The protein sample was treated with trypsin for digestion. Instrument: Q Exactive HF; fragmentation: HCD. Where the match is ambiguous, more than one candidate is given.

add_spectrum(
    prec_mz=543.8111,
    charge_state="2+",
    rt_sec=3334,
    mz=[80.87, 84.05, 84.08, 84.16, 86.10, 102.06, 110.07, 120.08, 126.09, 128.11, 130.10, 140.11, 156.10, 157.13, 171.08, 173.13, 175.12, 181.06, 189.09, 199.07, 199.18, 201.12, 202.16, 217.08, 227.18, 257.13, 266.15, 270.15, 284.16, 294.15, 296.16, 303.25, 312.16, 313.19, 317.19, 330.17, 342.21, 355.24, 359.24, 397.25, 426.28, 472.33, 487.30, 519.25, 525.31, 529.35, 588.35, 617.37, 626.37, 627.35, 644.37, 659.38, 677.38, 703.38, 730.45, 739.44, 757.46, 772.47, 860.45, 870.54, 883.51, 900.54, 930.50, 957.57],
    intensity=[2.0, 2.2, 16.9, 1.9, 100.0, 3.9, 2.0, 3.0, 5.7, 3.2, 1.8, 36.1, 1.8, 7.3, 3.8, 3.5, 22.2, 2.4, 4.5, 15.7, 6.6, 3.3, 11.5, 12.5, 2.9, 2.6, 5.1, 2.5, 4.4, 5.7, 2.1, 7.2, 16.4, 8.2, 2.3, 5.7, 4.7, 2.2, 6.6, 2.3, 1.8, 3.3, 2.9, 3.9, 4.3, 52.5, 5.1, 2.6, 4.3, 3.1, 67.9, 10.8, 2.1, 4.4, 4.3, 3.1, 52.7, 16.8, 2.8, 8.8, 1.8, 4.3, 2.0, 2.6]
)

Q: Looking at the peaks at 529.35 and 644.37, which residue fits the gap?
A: gap=115.02; residue=aspartate (D); residue mass=115.03

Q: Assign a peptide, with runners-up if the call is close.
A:
1. ESLIDGIK[Propionyl]R, high

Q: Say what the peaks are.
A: 175.12 = y1 +R; 359.24 = y2 +K[Propionyl]; 472.33 = y3 +I; 529.35 = y4 +G; 644.37 = y5 +D; 757.46 = y6 +I; 870.54 = y7 +L; 957.57 = y8 +S; 217.08 = b2 +ES; 330.17 = b3 +L; 342.21 = y2-NH3; 626.37 = y5-H2O; 627.35 = y5-NH3; 739.44 = y6-H2O; 199.07 = b2-H2O; 312.16 = b3-H2O; 102.06 = a1; 189.09 = a2; 173.13 = int(SL-CO); 199.18 = int(LI-CO); 201.12 = int(SL); 227.18 = int(LI); 355.24 = int(GIK[Propionyl]); 84.05 = immonium E-H2O; 86.10 = immonium L/I

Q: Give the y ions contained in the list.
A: y1, y2, y3, y4, y5, y6, y7 and y8.

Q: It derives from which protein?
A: Adenosylhomocysteinase (AHCY, P23526), residues 197 to 205; it is shared, with other genes numbering 2.